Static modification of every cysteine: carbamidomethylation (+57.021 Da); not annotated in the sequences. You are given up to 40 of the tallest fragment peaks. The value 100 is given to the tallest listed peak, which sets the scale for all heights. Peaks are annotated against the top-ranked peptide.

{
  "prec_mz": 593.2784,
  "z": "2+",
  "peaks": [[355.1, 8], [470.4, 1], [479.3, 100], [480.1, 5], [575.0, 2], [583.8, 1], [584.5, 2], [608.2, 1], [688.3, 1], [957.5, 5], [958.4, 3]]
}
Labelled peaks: 957.5: y10+, 479.3: y10++, 355.1: a4+, 958.4: y10+ isotope
Candidate: EVPGDGNDAVGR (60%)
Measured neutral mass: 1184.542 Da

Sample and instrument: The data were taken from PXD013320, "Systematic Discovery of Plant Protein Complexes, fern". The origin of the sample is Ceratopteris richardii. Recorded for this sample: run type: fraction series; material: frond extract; extract: native extract, size exclusion chromatography. Digestion enzyme: trypsin. Instrument: Orbitrap Fusion. Fragment tolerance: 0.5 m/z.